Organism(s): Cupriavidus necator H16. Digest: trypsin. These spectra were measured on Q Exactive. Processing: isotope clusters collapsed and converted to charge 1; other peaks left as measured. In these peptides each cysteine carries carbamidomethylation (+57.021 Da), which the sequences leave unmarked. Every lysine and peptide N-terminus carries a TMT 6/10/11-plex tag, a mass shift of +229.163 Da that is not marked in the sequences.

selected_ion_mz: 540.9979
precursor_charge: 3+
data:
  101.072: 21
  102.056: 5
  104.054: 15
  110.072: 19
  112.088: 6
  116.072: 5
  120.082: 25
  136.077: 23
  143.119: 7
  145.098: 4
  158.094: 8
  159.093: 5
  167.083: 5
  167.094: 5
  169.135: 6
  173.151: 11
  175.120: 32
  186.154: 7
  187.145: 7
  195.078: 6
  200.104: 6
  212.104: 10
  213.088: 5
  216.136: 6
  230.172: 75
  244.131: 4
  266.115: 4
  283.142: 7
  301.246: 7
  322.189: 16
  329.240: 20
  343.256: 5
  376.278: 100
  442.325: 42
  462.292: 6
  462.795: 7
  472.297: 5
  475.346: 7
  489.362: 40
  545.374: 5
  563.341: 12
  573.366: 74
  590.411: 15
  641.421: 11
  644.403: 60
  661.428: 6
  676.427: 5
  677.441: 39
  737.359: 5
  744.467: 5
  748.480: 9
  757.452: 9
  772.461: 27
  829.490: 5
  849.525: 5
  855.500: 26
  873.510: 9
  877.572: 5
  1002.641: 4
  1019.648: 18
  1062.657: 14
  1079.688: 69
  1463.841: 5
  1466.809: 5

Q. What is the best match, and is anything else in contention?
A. VLMAQTASTIK
Est. probability: 0.99

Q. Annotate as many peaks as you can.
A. 376.278 y_1 | 230.172 tag ion | 573.366 b_3 | 644.403 b_4 | 442.325 b_2 | 489.362 y_2 | 677.441 y_4 | 772.461 b_5 | 855.500 b_6-H2O | 101.072 imm. Q | 329.240 b_1 | 590.411 y_3 | 104.054 imm. M | 748.480 y_5 | 873.510 b_6 | 301.246 a_1 | 200.104 int. AQ | 545.374 a_3 | 744.467 a_5 | 849.525 y_6

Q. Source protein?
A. NADP-dependent succinate-semialdehyde dehydrogenase I (gabD3, Q0K100), residues 239 to 249.

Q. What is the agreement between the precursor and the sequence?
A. Expected m/z 540.9968; deviation +2.0 ppm.

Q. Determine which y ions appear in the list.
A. y1, y2, y3, y4, y5 and y6.

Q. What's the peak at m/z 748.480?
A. For m/z 748.480, the assignment is y_5: the last 5 residues (ASTIK), charge 1+.